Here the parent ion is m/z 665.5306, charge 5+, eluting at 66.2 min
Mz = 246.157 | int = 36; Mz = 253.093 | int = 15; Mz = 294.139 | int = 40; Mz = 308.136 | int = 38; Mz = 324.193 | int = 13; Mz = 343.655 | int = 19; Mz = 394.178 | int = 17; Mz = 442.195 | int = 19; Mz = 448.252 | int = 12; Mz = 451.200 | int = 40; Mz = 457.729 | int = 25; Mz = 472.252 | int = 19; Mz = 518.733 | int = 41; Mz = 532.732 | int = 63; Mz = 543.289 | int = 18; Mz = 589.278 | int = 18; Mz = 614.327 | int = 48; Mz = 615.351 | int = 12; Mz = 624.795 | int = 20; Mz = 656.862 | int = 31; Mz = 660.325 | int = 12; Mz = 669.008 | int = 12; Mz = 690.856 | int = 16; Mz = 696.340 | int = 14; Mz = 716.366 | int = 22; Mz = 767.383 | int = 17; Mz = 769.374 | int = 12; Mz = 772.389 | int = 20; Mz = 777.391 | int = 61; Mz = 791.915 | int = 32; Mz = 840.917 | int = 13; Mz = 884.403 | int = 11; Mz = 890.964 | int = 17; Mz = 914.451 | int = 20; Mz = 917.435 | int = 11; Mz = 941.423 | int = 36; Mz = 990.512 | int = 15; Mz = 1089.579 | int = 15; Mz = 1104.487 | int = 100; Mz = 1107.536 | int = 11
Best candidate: HDQPHATNYIAAAGPVHYAAAGPVHYAAPEAR, secure, 99%
Mods: none
Chemical formula: C149H215N45O43
Monoisotopic mass: 3322.6020 Da
Species: Bombyx mori
Measured neutral mass: 3322.617 Da
Order not shown by the fragments: H1-D2, Q3-H5, A13-V16, A19-G22, P23-V24, P29-E30, A31-R32
Fragment annotation: 532.732 = b9++, 777.391 = y7+, 614.327 = y6+, 451.200 = b8++, 308.136 = b5++, 246.157 = y2+, 457.729 = y8++, 716.366 = y22+++, 624.795 = b11++, 772.389 = y15++, 914.451 = y8+, 343.655 = b6++, 472.252 = y4+, 442.195 = b8-H2O++, 543.289 = y5+, 589.278 = b10++, 394.178 = b7++, 690.856 = y14++, 253.093 = b2+, 840.917 = y16++, 669.008 = y20+++, 1107.536 = b22++
Likely also present: IIYGDSTADTFK, charge 2, m/z 665.83; its peaks: 769.374 = y7+, 884.403 = y8+, 941.423 = y9+, 1104.487 = y10+

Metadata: The origin of the sample is Bombyx mori. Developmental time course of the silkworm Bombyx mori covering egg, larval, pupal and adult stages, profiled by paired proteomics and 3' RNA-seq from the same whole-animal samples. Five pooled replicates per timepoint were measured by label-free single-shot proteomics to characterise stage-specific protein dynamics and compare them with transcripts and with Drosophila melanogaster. Experimental condition: material: whole animal; time: pupa, day 3 post-pupation; stage: pupa. The digest was prepared with trypsin. Mass spectrometer: Orbitrap Exploris 480. Fragmentation method: HCD.